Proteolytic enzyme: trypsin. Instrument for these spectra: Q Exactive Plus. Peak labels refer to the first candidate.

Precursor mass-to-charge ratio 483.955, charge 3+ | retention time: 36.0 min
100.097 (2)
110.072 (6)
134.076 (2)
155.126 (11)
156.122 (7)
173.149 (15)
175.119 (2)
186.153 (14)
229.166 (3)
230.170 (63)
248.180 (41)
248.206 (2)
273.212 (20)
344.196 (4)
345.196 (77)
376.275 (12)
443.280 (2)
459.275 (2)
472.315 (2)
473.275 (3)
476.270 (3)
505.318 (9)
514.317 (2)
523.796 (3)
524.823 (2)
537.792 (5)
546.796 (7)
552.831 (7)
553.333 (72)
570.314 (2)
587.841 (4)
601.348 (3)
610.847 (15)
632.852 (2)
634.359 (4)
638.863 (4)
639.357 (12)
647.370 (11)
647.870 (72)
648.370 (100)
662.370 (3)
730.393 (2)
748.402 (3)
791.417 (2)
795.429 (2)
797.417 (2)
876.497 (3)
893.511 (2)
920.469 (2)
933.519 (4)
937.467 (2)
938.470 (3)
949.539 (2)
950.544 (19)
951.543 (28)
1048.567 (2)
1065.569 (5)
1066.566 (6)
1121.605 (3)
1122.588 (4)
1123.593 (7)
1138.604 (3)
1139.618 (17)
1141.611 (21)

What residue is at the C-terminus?
Lysine [K].

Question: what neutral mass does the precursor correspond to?
1448.843 Da, found by subtracting 1.00728 from the m/z and multiplying the difference by 3.

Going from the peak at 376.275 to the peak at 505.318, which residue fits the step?
The spacing comes out at 129.043. That corresponds to glutamate (E), residue mass 129.043.

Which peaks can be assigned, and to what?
[(376.28, "y1"), (505.32, "y2"), (524.82, "y5 2+"), (553.33, "y6 2+"), (345.20, "b1"), (473.28, "b5 2+"), (537.79, "b6 2+"), (601.35, "GEK[TMT6plex]G internal"), (230.17, "intact tag")]

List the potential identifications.
#1 [TMT6plex]-DGEK[TMT6plex]GEK[TMT6plex] [probable]

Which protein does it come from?
Collagen alpha-1(IV) chain (COL4A1, Q7SIB2), residues 292 to 298.

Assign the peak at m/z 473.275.
The identity of the m/z 473.275 peak is b5 2+: the first 5 residues (DGEKG), charge 2+.

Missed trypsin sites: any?
Yes; the enzyme missed 1, after K4.

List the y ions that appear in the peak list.
y1, y2, y5 and y6.